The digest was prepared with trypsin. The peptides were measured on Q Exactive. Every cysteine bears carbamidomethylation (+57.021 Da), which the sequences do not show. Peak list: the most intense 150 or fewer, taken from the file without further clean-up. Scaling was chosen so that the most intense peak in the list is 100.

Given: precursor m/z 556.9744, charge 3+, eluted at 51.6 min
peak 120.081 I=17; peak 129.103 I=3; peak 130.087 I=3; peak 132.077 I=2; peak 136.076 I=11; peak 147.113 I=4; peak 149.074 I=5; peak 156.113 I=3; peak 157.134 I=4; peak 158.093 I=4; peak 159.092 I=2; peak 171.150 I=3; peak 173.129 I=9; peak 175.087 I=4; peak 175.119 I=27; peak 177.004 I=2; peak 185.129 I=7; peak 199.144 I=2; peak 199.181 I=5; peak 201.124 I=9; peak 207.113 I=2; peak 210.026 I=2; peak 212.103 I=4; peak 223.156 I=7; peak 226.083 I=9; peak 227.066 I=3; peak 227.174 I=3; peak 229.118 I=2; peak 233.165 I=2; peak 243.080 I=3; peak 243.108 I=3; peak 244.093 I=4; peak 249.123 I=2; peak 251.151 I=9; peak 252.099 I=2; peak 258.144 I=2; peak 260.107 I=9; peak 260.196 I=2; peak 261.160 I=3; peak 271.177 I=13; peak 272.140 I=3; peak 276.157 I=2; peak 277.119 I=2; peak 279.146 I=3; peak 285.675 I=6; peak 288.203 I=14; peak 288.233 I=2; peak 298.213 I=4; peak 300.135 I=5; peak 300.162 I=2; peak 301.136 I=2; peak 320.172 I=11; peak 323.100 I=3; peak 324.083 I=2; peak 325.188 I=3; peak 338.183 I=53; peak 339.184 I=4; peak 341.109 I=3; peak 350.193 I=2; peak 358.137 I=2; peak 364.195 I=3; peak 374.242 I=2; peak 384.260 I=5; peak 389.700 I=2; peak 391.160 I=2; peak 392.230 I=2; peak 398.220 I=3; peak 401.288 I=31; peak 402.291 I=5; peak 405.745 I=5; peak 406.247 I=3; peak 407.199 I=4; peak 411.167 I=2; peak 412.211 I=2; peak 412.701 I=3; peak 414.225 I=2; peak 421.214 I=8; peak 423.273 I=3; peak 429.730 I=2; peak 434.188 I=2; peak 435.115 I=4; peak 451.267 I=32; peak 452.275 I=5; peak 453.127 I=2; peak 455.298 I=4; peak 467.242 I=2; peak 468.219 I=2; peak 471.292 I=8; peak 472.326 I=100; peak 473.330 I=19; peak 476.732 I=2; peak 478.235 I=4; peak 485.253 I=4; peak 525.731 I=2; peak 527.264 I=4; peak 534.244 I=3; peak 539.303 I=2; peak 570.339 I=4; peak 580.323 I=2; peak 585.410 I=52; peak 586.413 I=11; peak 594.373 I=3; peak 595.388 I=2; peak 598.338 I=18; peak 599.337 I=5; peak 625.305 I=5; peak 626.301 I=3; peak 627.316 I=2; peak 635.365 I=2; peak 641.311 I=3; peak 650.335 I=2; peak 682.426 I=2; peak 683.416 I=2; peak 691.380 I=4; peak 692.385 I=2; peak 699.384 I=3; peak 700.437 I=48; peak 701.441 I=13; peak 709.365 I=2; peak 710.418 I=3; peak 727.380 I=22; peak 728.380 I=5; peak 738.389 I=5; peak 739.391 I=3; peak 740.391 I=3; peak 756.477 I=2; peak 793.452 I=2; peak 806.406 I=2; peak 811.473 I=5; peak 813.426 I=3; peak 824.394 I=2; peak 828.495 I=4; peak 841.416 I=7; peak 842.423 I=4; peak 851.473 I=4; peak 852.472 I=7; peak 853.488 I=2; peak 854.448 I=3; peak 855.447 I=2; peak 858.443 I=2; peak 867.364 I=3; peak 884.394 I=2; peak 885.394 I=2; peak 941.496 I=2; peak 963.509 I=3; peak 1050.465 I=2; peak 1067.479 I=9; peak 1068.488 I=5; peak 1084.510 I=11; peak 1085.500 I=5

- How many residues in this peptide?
  14 amino acid residues.

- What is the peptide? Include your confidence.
  SIHIFENQDIALLR
Confidence: 99%

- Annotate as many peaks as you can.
  175.12 y_1; 288.20 y_2; 401.29 y_3; 472.33 y_4; 585.41 y_5; 700.44 y_6; 828.50 y_7; 201.12 b_2; 338.18 b_3; 451.27 b_4; 598.34 b_5; 727.38 b_6; 364.20 b_6²⁺; 841.42 b_7; 421.21 b_7²⁺; 1084.51 b_9; 158.09 y_1-NH3; 271.18 y_2-NH3; 384.26 y_3-NH3; 455.30 y_4-NH3; 682.43 y_6-H2O; 683.42 y_6-NH3; 811.47 y_7-NH3; 405.75 y_7-H2O²⁺; 320.17 b_3-H2O; 580.32 b_5-H2O; 709.37 b_6-H2O; 824.39 b_7-NH3; 412.21 b_7-H2O²⁺; 412.70 b_7-NH3²⁺; 476.73 b_8-NH3²⁺; 1067.48 b_9-NH3; 534.24 b_9-NH3²⁺; 173.13 a_2; 423.27 a_4; 570.34 a_5; 699.38 a_6; 813.43 a_7; 157.13 int IA-CO; 185.13 int IA; 199.18 int LL-CO; 223.16 int IH-CO; 226.08 int EN-H2O; 227.17 int LL; 229.12 int DI; 233.17 int IF-CO; 243.11 int NQ; 244.09 int EN; 249.12 int FE-CO; 251.15 int IH; 261.16 int IF; 277.12 int FE; 298.21 int IAL; 358.14 int NQD; 391.16 int FEN; 398.22 int HIF; 527.26 int HIFE; 120.08 F immonium; 339.18 b_3 13C; 402.29 y_3 13C; 406.25 y_7-H2O²⁺ 13C; 452.28 b_4 13C; 473.33 y_4 13C; 586.41 y_5 13C; 599.34 b_5 13C; 701.44 y_6 13C; 728.38 b_6 13C; 842.42 b_7 13C; 1068.49 b_9-NH3 13C

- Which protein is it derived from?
  Phosphotransferase (MDCFG202_LOCUS430949, A0A4V6J9L4, Gibberella zeae), residues 399 to 412; the same sequence is also encoded elsewhere (other genes: 1).

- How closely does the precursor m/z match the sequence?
  Compared with the calculated m/z (556.9738), the error amounts to +1.1 ppm.